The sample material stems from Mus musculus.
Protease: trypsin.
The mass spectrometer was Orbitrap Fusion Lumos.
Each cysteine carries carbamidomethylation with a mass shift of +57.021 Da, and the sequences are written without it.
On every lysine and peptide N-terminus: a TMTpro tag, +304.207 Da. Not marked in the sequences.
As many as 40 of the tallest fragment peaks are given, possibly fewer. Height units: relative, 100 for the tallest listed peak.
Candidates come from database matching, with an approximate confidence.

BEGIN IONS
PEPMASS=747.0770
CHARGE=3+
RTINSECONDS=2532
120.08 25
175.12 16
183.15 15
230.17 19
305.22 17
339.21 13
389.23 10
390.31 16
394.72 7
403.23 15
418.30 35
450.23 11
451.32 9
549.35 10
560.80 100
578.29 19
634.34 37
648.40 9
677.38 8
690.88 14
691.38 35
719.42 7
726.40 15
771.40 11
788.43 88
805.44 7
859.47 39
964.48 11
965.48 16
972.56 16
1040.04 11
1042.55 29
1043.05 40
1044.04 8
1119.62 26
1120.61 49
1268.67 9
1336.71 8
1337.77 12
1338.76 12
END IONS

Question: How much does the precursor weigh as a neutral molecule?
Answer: 2238.209 Da, from (m/z − 1.00728) × 3.

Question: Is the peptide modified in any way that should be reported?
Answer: The answer is no.

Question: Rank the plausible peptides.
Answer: RSQEVTDFLAPLQTSSR
Match probability: 99%
Also possible: none in contention

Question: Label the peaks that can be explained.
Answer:
y1: 175.12
y4: 450.23
y5: 578.29
y6: 691.38
y7: 788.43
y7²⁺: 394.72
y8: 859.47
y9: 972.56
y10: 1119.62
b4²⁺: 403.23
b7: 1120.61
b7²⁺: 560.80
b8²⁺: 634.34
b9²⁺: 690.88
b10²⁺: 726.40
y7-NH3: 771.40
internal PLQ: 339.21
imm. F: 120.08
cleaved tag: 305.22